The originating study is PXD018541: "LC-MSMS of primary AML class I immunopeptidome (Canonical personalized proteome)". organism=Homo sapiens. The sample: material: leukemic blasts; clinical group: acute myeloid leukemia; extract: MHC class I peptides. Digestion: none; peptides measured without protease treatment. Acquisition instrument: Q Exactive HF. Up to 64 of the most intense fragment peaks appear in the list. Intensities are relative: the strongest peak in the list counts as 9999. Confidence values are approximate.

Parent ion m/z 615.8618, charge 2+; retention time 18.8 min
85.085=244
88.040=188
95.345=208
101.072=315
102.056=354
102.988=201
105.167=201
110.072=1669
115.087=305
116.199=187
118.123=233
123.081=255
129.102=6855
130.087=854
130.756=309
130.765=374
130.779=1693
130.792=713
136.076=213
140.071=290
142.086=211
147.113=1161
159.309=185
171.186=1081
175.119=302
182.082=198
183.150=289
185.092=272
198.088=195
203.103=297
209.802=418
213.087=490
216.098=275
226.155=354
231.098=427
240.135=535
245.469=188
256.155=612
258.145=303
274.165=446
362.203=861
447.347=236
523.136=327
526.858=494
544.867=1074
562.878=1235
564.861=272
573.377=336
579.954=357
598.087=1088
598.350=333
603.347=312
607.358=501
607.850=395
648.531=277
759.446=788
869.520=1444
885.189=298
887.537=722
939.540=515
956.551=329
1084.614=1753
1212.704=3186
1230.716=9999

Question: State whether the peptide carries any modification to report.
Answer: Negative.

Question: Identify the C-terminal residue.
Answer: Lysine (K).

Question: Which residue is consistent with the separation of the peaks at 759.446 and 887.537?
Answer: The spacing comes out at 128.091. That corresponds to lysine (K), residue mass 128.095.

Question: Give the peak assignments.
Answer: y1 147.113, y3 362.203, y5 603.347, y6 759.446, y7 887.537, b2 231.098, b7 869.520, b8 956.551, b9 1084.614, y1-H2O 129.102, y1-NH3 130.087, y2-NH3 258.145, b2-H2O 213.087, a1 102.056, a2 203.103, p 1230.716, imm. Q 101.072

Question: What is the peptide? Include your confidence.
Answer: ETLKRLQSQK
Assignment confidence: 99%
Not ruled out: none close

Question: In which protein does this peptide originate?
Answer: Dynein light chain roadblock-type 1 (DYNLRB1, Q9NP97), residues 6 to 15.